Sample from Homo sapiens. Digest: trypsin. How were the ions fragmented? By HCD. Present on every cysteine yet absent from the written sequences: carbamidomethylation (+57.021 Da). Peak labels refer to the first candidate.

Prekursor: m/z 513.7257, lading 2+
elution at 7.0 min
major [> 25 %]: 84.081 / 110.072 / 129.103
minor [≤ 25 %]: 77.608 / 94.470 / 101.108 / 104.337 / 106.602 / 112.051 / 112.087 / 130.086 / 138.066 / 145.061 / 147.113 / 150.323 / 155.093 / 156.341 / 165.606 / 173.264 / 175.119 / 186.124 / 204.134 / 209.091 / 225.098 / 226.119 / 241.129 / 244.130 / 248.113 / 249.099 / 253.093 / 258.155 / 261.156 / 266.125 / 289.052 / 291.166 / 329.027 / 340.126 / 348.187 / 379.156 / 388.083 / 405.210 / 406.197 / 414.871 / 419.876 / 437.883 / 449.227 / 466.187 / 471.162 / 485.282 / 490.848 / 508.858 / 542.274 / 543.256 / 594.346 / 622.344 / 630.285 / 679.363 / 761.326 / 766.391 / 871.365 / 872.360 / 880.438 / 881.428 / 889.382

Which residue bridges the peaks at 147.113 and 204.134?
Difference 57.021, in line with glycine (G) (residue mass 57.021).

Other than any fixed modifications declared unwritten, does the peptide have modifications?
Nope.

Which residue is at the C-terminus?
That is lysine (K).

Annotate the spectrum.
147.113  y1 +K
204.134  y2 +G
291.166  y3 +S
406.197  y4 +D
543.256  y5 +H
630.285  y6 +S
761.326  y7 +M
889.382  y8 +Q
266.125  b2 +HQ
129.103  y1-H2O
130.086  y1-NH3
186.124  y2-H2O
872.360  y8-NH3
248.113  b2-H2O
249.099  b2-NH3
379.156  b3-H2O
466.187  b4-H2O
145.061  internal-SG
225.098  internal-SH
253.093  internal-HD
340.126  internal-SHD
84.081  immonium K-NH3
101.108  immonium K
110.072  immonium H

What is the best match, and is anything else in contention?
HQMSHDSGK
Estimated confidence: 99%

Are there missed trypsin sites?
No, none.

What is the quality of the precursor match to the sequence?
The m/z calculates to 513.7247, so the error is +1.9 ppm.

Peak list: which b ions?
b2.